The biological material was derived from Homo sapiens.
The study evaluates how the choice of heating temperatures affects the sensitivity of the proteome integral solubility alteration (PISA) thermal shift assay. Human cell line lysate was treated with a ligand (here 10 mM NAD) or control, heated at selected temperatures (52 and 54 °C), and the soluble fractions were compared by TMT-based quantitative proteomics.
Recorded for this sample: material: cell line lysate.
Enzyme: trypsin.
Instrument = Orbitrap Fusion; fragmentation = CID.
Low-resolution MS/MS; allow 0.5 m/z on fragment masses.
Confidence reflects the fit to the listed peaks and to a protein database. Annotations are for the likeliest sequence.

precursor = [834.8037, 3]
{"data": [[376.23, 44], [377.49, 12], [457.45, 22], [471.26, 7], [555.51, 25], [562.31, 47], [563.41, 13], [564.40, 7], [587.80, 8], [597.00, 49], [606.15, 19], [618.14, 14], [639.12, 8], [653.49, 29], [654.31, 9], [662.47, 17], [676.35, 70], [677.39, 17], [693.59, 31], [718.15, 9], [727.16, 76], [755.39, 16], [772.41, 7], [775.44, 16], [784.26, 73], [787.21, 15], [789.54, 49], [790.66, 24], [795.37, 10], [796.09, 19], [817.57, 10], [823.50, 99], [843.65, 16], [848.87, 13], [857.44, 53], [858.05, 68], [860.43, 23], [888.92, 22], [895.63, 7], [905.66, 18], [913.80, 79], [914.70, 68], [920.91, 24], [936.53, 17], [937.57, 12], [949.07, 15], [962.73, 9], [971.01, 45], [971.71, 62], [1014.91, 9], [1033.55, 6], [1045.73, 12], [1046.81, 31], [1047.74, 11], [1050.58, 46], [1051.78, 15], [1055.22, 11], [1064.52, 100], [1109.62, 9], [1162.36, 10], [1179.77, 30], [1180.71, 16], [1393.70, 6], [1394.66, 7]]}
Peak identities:
376.23  y1
562.31  y2
676.35  y3
789.54  y4
936.53  y5
1050.58  y6
1179.77  y7
1393.70  y9
471.26  b2
755.39  b4
457.45  b6(2+)
1109.62  b8
555.51  b8(2+)
606.15  b9(2+)
662.47  b10(2+)
727.16  b11(2+)
784.26  b12(2+)
857.44  b13(2+)
913.80  b14(2+)
971.01  b15(2+)
1064.52  b16(2+)
772.41  y4-NH3
1033.55  y6-NH3
895.63  b6-H2O
597.00  b9-H2O(2+)
653.49  b10-H2O(2+)
1055.22  b16-H2O(2+)
795.37  y11(2+) or b5-NH3
563.41  y2 isotope
677.39  y3 isotope
790.66  y4 isotope
937.57  y5 isotope
1180.71  y7 isotope
Top hit: [TMT6plex]-QLFHGTPVTIENFLNWK[TMT6plex] (almost certain, 99%)
Molecular formula: C113[13C]8H182N26[15N]2O29
Monoisotopic mass: 2501.3837 Da
Error: +2.2 ppm
Matched intensity: 60%
Backbone bonds with an ion: 12 of 16
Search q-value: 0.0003
Protein match: RWD domain-containing protein 1 (RWDD1, Q9H446)
Location: 139-155
Species: Homo sapiens
Measured neutral mass: 2501.389 Da
Residues whose order the peaks leave open: Q1-L2, F3-H4, G5-T6, P7-V8